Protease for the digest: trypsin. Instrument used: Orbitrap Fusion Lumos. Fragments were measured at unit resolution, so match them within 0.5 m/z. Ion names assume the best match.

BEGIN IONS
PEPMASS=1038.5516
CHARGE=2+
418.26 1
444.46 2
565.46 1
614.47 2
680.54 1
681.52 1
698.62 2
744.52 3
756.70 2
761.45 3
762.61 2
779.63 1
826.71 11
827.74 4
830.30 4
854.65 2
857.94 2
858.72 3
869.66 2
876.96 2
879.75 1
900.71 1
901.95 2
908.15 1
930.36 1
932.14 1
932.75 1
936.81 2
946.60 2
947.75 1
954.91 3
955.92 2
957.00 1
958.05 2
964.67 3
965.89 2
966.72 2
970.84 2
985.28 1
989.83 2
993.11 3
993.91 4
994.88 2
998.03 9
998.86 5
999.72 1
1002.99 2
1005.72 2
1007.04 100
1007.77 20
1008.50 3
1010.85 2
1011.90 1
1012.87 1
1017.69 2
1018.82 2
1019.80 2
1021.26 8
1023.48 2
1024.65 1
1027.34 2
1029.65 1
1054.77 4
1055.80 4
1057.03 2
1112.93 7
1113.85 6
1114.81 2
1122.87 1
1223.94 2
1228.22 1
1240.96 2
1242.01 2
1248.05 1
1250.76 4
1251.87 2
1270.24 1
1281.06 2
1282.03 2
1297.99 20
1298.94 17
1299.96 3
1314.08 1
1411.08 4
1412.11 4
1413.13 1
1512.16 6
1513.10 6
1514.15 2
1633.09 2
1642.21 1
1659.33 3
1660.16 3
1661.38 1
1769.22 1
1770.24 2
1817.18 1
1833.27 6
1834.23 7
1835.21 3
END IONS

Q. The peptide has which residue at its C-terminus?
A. K, lysine.

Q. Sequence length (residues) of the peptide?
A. Peptide length = 19 residues.

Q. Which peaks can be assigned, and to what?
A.
y14++ 756.70
b7-H2O 761.45
y7 826.71
y7 M+1 827.74
y15++ 830.30
b9-H2O 946.60
y8 954.91
y8 M+1 955.92
b9 964.67
y10 1112.93
y10 M+1 1113.85
y11-NH3 1223.94
y11 1240.96
y11 M+1 1242.01
b12 1250.76
b12 M+1 1251.87
y12 1297.99
y12 M+1 1298.94
y13 1411.08
y13 M+1 1412.11
y14 1512.16
y14 M+1 1513.10
b15 1633.09
y15 1659.33
y15 M+1 1660.16
b17 1833.27
b17 M+1 1834.23

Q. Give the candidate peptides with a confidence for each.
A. M[Oxidation]GNVFTIGQGTKPWVSLPK
Match confidence: very strong

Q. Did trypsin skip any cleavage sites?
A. No, none.

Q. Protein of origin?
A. 40S ribosomal protein S4 (SELMODRAFT_271698, D8SLS7), residues 222 to 240; the same sequence is also encoded elsewhere (other genes: 1).

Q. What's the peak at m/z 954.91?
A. At m/z 954.91 the ion is y8, which denotes the last 8 residues (KPWVSLPK), charge 1+.